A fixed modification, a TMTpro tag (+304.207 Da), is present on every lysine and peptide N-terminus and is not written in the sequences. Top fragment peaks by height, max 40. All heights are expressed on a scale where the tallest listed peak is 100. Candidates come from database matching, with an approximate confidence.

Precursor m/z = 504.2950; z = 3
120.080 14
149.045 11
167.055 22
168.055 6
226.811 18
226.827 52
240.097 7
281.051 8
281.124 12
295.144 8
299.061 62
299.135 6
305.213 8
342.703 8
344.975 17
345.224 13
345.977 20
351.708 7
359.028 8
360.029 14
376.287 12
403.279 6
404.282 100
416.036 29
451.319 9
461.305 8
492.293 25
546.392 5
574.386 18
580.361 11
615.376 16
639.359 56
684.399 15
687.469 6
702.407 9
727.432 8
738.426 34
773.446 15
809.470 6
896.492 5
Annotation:
345.224: y(3) +LGR
492.293: y(4) +F
639.359: y(5) +F
738.426: y(6) +V
809.470: y(7) +A
896.492: y(8) +S
404.282: b(1) +V
615.376: b(3) +PN
702.407: b(4) +S
773.446: b(5) +A
684.399: b(4)-18
376.287: a(1)
281.124: internal PNS-18
295.144: internal FF
299.135: internal PNS
120.080: F immonium
305.213: intact tag
Best match: VPNSAVFFLGR
How sure: very high
Other possibilities: n/a
Modifications: only the fixed ones; Precursor error: +0.2 ppm; Share of listed intensity explained: 50%; Bond coverage: 7 of 10; Protein: Transketolase-like pyrimidine-binding domain-containing protein (Bd3475, Q6MHR5); Residues: 509-519; Precursor neutral mass: 1509.863 Da

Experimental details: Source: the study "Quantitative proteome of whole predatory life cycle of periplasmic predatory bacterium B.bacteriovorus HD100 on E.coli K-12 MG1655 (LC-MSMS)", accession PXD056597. The origin of the sample is Bdellovibrio bacteriovorus HD100. Sample conditions: strain: HD100 and K-12 MG1655; material: cell pellet; genotype: wild type; medium: Ca/HEPES buffer. Digestion protease: trypsin. MS used: Orbitrap Fusion Lumos.